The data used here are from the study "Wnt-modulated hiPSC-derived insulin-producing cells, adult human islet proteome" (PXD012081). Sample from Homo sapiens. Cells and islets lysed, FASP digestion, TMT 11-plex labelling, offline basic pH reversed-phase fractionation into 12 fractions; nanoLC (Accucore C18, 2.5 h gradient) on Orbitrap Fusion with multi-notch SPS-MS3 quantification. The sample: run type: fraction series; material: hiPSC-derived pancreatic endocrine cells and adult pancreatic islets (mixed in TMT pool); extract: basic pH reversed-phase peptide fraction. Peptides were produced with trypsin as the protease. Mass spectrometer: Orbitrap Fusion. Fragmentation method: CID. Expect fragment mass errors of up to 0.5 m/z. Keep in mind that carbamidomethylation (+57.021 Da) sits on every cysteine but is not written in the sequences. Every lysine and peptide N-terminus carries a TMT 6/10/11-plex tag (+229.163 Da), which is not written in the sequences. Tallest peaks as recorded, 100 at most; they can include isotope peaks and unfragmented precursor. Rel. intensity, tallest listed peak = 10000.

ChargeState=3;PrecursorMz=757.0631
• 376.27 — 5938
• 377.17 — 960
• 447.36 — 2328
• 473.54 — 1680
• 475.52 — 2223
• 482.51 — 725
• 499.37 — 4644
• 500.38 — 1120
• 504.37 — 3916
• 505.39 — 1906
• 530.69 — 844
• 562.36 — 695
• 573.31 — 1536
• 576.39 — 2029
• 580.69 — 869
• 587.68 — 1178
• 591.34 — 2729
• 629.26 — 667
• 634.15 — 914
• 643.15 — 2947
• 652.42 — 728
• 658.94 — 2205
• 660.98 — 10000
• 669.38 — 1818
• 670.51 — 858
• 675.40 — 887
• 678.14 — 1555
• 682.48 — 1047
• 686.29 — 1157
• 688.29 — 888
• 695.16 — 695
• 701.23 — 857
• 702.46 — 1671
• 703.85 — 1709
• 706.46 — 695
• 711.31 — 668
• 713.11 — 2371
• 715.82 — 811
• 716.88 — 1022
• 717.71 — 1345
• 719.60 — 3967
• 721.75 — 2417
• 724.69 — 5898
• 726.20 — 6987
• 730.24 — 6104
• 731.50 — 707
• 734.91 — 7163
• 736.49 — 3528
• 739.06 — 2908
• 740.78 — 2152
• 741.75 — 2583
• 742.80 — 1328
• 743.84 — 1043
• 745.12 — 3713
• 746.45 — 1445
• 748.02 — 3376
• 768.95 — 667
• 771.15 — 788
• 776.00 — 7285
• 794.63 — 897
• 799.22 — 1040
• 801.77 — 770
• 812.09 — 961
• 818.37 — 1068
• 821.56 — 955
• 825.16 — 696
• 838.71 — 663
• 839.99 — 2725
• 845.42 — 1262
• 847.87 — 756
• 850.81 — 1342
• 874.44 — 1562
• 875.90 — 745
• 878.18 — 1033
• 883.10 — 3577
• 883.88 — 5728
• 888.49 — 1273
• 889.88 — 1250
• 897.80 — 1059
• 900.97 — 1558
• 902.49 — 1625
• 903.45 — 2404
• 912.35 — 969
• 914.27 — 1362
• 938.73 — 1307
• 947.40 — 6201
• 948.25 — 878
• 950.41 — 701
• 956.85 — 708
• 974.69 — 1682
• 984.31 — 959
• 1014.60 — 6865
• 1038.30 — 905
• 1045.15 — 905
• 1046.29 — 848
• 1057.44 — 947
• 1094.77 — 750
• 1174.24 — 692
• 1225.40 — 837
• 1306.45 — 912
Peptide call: QFPENSLQM(ox)MVQSGAK
Confidence: 85%
Also possible: QFPENSLQMM(ox)VQSGAK 15%
The peaks do not settle the modification site.
Modified residues: oxidation on M9
Precursor error: +1.2 ppm
Bond coverage: 12 of 15
Protein: DNA-directed RNA polymerase I subunit RPA1 (POLR1A, O95602)
Ion assignments (first sequence): 376.27 y1 | 377.17 y1 isotope | 447.36 y2 | 475.52 y7(2+) | 504.37 y3 | 591.34 y4 | 660.98 b9(2+) | 669.38 y10(2+) | 702.46 y5-NH3 | 713.11 y11(2+) | 719.60 y5 | 726.20 b10(2+) | 731.50 b4 | 776.00 b11(2+) | 818.37 y6 | 839.99 b12(2+) | 845.42 b5 | 883.10 y14(2+) | 883.88 b13(2+) | 947.40 b15(2+) | 956.85 y15(2+)